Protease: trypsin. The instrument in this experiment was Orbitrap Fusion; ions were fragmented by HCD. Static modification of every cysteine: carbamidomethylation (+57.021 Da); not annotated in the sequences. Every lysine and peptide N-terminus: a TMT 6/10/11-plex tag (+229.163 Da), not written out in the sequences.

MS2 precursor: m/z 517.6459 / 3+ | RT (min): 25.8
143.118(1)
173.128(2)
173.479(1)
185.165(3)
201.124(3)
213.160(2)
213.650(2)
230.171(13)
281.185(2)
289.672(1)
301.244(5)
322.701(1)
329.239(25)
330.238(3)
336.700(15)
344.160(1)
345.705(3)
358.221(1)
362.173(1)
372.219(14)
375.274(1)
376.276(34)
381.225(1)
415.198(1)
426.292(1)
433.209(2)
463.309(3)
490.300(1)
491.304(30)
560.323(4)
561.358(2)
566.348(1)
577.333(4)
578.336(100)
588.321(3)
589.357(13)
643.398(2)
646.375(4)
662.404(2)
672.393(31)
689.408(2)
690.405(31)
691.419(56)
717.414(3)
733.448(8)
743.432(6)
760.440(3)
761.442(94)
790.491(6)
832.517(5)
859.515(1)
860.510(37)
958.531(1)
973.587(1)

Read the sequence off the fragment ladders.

The precursor is at m/z 517.6459, its charge is 3+, and its neutral mass is 1549.916 Da.

y-ion ladder, read starting at the C-terminus, from H2O plus a proton (19.018):
y1 376.276: +357.258 = K(+229.16)
y2 491.304: +115.028 = D
y3 578.336: +87.032 = S
y4 691.419: +113.083 = L/I
y5 790.491: +99.072 = V
Spacing between the final y ion and MH+: 760.43 = a stretch of undetermined residues

In the b series, reading runs from the N-terminus and begins at a proton (1.007):
b1 329.239: +328.232 = V with the terminal +229.16
b2 426.292: +97.053 = P
b3 589.357: +163.065 = Y
b4 690.405: +101.048 = T
b5 761.442: +71.037 = A
b6 860.510: +99.068 = V
b7 973.587: +113.077 = L/I
From the final b ion to the full peptide (MH+, water subtracted): 559.33 = a stretch of undetermined residues

The peptide comes out as VPYTAVLSDK, calculated mass 1549.912 Da. These steps cannot tell L from I.

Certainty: 0.99
Peak annotations: 376.276 is y1; 491.304 is y2; 578.336 is y3; 289.672 is y3^2; 691.419 is y4; 790.491 is y5; 329.239 is b1; 426.292 is b2; 589.357 is b3; 690.405 is b4; 761.442 is b5; 860.510 is b6; 973.587 is b7; 560.323 is y3-H2O; 672.393 is b4-H2O; 743.432 is b5-H2O; 301.244 is a1; 561.358 is a3; 733.448 is a5; 832.517 is a6; 173.128 is internal LS-CO; 185.165 is internal VL-CO; 201.124 is internal LS; 213.160 is internal VL; 344.160 is internal PYT-H2O; 362.173 is internal PYT; 433.209 is internal PYTA; 230.171 is cleaved tag